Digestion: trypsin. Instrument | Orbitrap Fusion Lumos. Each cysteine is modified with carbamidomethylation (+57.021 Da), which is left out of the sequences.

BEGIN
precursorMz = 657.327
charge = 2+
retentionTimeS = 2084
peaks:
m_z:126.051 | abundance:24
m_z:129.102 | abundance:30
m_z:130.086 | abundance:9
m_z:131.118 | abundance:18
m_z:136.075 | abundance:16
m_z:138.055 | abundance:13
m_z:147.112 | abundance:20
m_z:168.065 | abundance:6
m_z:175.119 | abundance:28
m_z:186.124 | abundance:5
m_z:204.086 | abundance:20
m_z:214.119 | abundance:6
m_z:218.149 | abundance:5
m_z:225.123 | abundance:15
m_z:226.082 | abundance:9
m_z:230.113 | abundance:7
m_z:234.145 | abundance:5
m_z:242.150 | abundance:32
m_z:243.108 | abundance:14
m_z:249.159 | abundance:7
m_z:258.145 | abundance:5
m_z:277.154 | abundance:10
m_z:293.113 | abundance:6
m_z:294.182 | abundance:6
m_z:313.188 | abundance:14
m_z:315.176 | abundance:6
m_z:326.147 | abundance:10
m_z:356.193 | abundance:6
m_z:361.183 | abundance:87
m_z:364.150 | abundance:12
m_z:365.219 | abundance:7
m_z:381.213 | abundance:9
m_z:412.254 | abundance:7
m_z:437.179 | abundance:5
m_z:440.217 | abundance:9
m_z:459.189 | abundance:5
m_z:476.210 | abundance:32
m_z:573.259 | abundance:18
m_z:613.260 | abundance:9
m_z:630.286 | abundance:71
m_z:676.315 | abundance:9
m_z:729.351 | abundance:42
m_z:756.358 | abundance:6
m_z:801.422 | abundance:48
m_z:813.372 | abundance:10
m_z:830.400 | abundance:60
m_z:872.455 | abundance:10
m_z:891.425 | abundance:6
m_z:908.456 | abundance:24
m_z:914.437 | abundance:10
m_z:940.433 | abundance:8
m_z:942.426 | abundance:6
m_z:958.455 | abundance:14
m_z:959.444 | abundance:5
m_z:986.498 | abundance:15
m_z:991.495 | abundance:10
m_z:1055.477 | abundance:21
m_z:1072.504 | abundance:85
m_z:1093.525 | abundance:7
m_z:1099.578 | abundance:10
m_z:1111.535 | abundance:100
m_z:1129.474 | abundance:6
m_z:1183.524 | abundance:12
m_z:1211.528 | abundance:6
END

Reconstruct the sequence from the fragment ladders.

Neutral precursor mass: 1312.639 Da, from m/z 657.327 at charge 2+.

y ions: C-terminus first, starting mass water plus a proton (19.018):
y1 175.119: +156.101 = R
y? 361.183: +186.064 = possibly W, or A + D, or E + G (order not shown)
y? 476.210: +115.027 = a gap consistent with D
y? 573.259: +97.049 = P
y? 630.286: +57.027 = G
y? 729.351: +99.065 = V
y? 830.400: +101.049 = T
y? 958.455: +128.055 = Q
y? 1072.504: +114.049 = N
Final y -> MH+: 241.14 = possibly L/I + Q (order not shown)

b series, reading in from the N-terminus, initial value a proton (1.007):
b2 242.150: +241.143 = possibly L/I + Q (order not shown)
b3 356.193: +114.043 = N

From these steps alone: (241.143 Da)NQTVGP(115.027 Da)(186.064 Da)R.

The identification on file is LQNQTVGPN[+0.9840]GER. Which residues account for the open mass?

241.143 Da is LQ, whose residues add up to 241.143.
115.027 Da is N[+0.9840], whose residues add up to 115.027.
186.064 Da is GE, whose residues add up to 186.064.
Its calculated mass is 1312.637 Da, and the precursor gives 1312.639.

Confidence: secure
Interpreted peaks:
175.119 y(1)
225.123 b(2)-NH3
230.113 internal QT
242.150 b(2)
243.108 internal QN
258.145 internal TVG
356.193 b(3)
361.183 y(3)
476.210 y(4)
573.259 y(5)
613.260 y(6)-NH3
630.286 y(6)
729.351 y(7)
813.372 y(8)-NH3
830.400 y(8)
958.455 y(9)
1055.477 y(10)-NH3
1072.504 y(10)
1183.524 y(11)-NH3